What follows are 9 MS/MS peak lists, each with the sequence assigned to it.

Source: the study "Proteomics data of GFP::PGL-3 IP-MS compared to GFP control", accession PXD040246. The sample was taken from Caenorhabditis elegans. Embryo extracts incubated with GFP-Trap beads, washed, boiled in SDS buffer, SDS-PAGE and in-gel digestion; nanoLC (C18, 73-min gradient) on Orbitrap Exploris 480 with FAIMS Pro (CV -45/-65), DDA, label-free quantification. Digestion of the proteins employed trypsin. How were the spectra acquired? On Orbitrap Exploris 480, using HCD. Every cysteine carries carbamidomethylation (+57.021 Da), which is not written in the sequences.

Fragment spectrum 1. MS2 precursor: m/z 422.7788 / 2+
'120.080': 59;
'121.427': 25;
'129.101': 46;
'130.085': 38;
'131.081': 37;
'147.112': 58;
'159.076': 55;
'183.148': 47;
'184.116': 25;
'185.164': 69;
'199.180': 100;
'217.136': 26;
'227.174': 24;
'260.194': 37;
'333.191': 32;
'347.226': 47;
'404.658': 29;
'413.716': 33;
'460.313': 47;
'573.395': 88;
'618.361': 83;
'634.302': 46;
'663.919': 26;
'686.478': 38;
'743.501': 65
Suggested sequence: TGLLLSIK
ID confidence: 0.99
Calculated monoisotopic mass: 843.5430 Da | From protein: Protein lin-8 (lin-8, G5EDW7) | Position in protein: 102-109
Peak annotations: y1 = 147.112, y2 = 260.194, y3 = 347.226, y4 = 460.313, y5 = 573.395, y6 = 686.478, y7 = 743.501, b2 = 159.076, y1-H2O = 129.101, y1-NH3 = 130.085, a2 = 131.081, internal-LL-CO = 199.180, internal-LL = 227.174

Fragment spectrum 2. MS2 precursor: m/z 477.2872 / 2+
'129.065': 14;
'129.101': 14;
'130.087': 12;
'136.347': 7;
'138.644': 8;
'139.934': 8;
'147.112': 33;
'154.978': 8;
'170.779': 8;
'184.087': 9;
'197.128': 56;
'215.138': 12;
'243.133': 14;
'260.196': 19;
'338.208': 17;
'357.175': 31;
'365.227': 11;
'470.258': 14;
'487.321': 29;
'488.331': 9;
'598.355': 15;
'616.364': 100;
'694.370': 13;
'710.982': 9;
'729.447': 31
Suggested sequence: (-17.03)-QIIENLLK
ID confidence: 0.98
Calculated monoisotopic mass: 952.5593 Da | From protein: Puromycin-sensitive aminopeptidase (pam-1, Q4TT88) | Position in protein: 937-944
Peak annotations: y1 = 147.112, y2 = 260.196, y4 = 487.321, y5 = 616.364, y6 = 729.447, y6++ = 365.227, b3 = 338.208, b6 = 694.370, y1-H2O = 129.101, y1-NH3 = 130.087, y5-H2O = 598.355, a2 = 197.128, internal-IE-CO = 215.138, internal-IE = 243.133, internal-IEN = 357.175, internal-IIEN = 470.258

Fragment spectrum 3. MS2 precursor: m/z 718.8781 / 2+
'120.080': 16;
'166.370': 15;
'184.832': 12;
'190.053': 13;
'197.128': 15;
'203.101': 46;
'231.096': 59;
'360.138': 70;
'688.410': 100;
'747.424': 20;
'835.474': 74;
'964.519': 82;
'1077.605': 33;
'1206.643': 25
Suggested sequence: TEEIEFPVGIFR
ID confidence: 0.90
Calculated monoisotopic mass: 1435.7347 Da | From protein: MADF domain-containing protein (C06A6.2, H2KYH8) | Position in protein: 147-158
Peak annotations: y6 = 688.410, y7 = 835.474, y8 = 964.519, y9 = 1077.605, y10 = 1206.643, b2 = 231.096, b3 = 360.138, a2 = 203.101, internal-PV = 197.128, imm. F = 120.080

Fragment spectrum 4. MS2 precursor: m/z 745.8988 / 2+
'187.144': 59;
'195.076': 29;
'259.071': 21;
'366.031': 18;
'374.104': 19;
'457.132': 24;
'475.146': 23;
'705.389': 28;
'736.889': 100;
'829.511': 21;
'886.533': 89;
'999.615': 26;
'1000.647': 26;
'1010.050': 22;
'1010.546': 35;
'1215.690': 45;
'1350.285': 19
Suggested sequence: QM(+15.99)DTLGEVVTLIR
ID confidence: 0.90
Calculated monoisotopic mass: 1489.7810 Da | From protein: Small ribosomal subunit protein mS29 (dap-3, G5EFC8) | Position in protein: 60-72
Peak annotations: y7 = 829.511, y8 = 886.533, y9 = 999.615, y11 = 1215.690, b2-NH3 = 259.071, b3-NH3 = 374.104, b4-NH3 = 475.146, p-H2O++ = 736.889

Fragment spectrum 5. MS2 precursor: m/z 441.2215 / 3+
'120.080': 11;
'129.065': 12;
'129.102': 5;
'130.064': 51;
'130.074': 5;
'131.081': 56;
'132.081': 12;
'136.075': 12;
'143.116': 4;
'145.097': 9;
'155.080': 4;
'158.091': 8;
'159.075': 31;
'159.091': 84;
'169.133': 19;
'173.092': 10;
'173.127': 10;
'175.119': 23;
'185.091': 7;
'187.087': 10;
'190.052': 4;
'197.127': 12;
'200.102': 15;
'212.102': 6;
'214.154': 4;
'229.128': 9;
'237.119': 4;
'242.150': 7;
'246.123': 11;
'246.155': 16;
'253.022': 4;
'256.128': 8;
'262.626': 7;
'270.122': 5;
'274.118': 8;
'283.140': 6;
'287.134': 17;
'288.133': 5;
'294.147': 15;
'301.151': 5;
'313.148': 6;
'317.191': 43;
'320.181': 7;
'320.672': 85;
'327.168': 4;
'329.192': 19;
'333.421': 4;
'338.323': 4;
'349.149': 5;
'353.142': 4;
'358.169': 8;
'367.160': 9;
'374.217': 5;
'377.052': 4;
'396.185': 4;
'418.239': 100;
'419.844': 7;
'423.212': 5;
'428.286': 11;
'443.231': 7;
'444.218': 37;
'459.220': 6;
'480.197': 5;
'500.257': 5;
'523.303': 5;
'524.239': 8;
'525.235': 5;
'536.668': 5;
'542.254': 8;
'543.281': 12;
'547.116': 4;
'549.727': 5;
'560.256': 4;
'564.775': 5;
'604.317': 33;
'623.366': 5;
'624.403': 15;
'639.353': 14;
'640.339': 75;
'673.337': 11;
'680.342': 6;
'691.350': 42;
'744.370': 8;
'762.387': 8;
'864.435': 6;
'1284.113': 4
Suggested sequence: SAQATTASWTAAR
ID confidence: 0.99
Calculated monoisotopic mass: 1320.6422 Da | From protein: FACT complex subunit spt-16 (spt-16, Q9N5R9) | Position in protein: 184-196
Peak annotations: y1 = 175.119, y2 = 246.155, y3 = 317.191, y4 = 418.239, y5 = 604.317, y6 = 691.350, y7 = 762.387, b2 = 159.075, b3 = 287.134, b4 = 358.169, b5 = 459.220, y1-NH3 = 158.091, y2-NH3 = 229.128, y5-NH3++ = 294.147, y6-H2O = 673.337, y7-H2O = 744.370, y8-H2O++ = 423.212, b6-H2O = 542.254, a2 = 131.081, internal-AT-CO = 145.097, internal-AT-H2O = 155.080, internal-AT = 173.092, internal-AQ = 200.102, internal-SW-CO = 246.123, internal-WT-H2O = 270.122, internal-SW = 274.118, internal-QAT-H2O = 283.140, internal-WT = 288.133, internal-QAT = 301.151, imm. W = 159.091

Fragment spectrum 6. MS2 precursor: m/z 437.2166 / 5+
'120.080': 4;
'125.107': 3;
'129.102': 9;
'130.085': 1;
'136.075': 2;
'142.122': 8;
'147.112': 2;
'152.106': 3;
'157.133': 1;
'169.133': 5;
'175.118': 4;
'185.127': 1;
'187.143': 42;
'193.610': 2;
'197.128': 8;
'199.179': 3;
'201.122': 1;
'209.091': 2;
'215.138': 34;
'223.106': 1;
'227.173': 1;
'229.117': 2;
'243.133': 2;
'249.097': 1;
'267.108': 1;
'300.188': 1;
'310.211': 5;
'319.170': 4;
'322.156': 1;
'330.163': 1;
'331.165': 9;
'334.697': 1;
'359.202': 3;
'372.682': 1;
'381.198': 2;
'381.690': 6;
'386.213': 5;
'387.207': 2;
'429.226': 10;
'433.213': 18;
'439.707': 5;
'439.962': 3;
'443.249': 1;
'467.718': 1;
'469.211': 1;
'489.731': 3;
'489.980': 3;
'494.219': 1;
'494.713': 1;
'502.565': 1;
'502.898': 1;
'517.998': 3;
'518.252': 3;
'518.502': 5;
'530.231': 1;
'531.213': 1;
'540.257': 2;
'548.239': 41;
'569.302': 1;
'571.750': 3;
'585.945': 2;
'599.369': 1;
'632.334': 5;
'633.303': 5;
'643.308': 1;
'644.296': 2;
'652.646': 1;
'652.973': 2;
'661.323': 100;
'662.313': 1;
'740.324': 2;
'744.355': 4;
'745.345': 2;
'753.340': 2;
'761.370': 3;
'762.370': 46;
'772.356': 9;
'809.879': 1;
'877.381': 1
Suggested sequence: ILAEHITYVHQHGCHPNR
ID confidence: 0.90
Calculated monoisotopic mass: 2181.0650 Da | From protein: DNA replication licensing factor MCM7 (mcm-7, O16297) | Position in protein: 541-558
Peak annotations: y1 = 175.118, y3 = 386.213, y3++ = 193.610, y6 = 740.324, y7 = 877.381, y9++ = 571.750, y12++ = 753.340, y12+++ = 502.565, y13++ = 809.879, y13+++ = 540.257, y14+++ = 585.945, b2 = 227.173, y8-NH3++ = 494.713, a2 = 199.179, imm. Y = 136.075, y12+++ isotope = 502.898

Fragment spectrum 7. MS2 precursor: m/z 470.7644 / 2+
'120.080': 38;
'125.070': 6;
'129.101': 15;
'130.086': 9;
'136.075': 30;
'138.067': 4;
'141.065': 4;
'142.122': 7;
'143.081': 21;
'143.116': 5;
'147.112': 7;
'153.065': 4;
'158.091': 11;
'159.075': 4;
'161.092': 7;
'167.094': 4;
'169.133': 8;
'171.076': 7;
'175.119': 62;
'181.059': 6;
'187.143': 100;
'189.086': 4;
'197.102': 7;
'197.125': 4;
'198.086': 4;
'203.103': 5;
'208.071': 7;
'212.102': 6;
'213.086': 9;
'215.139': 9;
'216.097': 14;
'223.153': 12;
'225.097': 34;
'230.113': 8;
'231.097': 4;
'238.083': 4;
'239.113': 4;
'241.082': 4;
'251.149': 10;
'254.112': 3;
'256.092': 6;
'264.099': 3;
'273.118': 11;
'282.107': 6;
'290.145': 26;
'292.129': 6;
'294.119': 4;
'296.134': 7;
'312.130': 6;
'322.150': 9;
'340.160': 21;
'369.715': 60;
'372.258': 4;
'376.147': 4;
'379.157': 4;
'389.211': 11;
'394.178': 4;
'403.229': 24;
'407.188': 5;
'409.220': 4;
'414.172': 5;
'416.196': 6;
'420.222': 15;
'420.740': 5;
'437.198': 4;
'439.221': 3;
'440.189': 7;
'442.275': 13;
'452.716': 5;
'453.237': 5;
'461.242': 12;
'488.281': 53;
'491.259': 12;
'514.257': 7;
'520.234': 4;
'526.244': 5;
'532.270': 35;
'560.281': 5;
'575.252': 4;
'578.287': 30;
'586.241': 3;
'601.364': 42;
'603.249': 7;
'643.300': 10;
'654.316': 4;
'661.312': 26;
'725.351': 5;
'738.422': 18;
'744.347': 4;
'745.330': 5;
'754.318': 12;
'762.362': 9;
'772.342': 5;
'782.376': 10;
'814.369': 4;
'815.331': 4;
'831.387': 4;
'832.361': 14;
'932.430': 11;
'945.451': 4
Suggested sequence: TTHIVVDR
ID confidence: 0.99
Calculated monoisotopic mass: 939.5138 Da | From protein: protein-serine/threonine phosphatase (CELE_W04A8.1, A0A8S4Q990) | Position in protein: 142-149
Peak annotations: y1 = 175.119, y2 = 290.145, y3 = 389.211, y4 = 488.281, y5 = 601.364, y6 = 738.422, y6++ = 369.715, b2 = 203.103, b3 = 340.160, y1-NH3 = 158.091, y2-NH3 = 273.118, b3-H2O = 322.150

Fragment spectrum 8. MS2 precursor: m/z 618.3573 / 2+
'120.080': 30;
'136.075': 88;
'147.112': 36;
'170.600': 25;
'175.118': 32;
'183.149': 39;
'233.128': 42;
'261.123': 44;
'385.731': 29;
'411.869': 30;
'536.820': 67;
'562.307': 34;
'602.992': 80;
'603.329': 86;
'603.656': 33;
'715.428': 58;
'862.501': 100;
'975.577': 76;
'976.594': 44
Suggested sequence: YPLFLNEIVK
ID confidence: 0.99
Calculated monoisotopic mass: 1234.6962 Da | From protein: SH3 domain-containing GRB2-like protein (dnbp-1, G5ECK4) | Position in protein: 608-617
Peak annotations: y1 = 147.112, y6 = 715.428, y7 = 862.501, y8 = 975.577, y9++ = 536.820, b2 = 261.123, a2 = 233.128, imm. F = 120.080, imm. Y = 136.075

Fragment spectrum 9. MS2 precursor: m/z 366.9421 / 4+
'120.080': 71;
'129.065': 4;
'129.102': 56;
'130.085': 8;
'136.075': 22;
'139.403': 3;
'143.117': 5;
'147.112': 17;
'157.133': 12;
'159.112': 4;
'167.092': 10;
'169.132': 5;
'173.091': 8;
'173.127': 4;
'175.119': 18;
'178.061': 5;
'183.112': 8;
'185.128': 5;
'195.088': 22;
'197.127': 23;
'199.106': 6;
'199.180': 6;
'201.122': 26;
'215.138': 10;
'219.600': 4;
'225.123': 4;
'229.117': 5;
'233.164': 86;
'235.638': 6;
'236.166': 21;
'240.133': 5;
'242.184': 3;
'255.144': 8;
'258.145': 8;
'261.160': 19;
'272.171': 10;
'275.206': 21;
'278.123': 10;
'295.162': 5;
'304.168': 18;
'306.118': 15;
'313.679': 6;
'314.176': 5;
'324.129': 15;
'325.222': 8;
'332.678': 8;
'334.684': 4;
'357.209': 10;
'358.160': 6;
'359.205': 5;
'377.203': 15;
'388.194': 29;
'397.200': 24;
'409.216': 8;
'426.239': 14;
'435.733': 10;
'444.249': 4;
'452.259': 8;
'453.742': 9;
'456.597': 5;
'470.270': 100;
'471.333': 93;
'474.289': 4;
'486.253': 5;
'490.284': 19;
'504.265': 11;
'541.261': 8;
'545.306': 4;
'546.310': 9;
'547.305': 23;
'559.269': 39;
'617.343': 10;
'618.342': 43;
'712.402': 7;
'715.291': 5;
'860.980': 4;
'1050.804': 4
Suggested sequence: KIDSDIEGHPTPR
ID confidence: 0.99
Calculated monoisotopic mass: 1463.7369 Da | From protein: transketolase (tkt-1, O17759) | Position in protein: 98-110
Peak annotations: y1 = 175.119, y2 = 272.171, y4 = 470.270, y4++ = 235.638, y5++ = 304.168, y6++ = 332.678, y7++ = 397.200, y8++ = 453.742, b2 = 242.184, b3 = 357.209, b4 = 444.249, b5 = 559.269, y2-NH3 = 255.144, y4-H2O = 452.259, y5-H2O++ = 295.162, y7-H2O++ = 388.194, b4-H2O = 426.239, b5-H2O = 541.261, internal-EGH-H2O = 306.118, internal-EGH = 324.129, internal-DIE = 358.160